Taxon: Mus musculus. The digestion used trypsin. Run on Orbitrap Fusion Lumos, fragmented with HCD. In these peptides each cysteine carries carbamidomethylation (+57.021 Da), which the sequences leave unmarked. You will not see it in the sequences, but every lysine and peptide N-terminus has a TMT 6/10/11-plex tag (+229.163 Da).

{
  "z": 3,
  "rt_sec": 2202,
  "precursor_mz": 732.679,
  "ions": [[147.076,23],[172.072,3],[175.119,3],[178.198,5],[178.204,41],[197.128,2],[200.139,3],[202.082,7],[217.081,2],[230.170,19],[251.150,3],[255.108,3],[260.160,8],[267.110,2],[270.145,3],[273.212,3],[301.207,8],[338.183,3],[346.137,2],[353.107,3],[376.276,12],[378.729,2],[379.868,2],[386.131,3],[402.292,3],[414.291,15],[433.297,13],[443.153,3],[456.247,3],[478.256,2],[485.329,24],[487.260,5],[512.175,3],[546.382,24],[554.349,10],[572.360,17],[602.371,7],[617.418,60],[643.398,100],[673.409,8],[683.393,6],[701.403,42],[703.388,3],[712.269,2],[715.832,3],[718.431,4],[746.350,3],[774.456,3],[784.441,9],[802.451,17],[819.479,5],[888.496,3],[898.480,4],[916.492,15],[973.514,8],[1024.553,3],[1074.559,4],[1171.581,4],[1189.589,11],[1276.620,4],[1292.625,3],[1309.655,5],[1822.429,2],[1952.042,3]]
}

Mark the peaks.
b5 (701.403), b3 (485.329), y1 (147.076), whole tag (230.170), b4 (572.360), b6 (802.451), b2 (414.291), b7 (916.492), b10 (1189.589), b4-H2O (554.349), b6-H2O (784.441), a5 (673.409), b8 (973.514), b1 (301.207), y2 (260.160), b5-H2O (683.393), b7-H2O (898.480), b11 (1276.620), b10-H2O (1171.581), b9 (1074.559), a7 (888.496), a6 (774.456), a1 (273.212), int(SNGS) (346.137)

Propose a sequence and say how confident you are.
ALASETNGTDSNGSNSSNIQ
Confidence: 0.99

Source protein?
Protein phosphatase 3 catalytic subunit alpha (Ppp3ca, P63328), residues 502 to 521.

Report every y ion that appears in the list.
y1 and y2.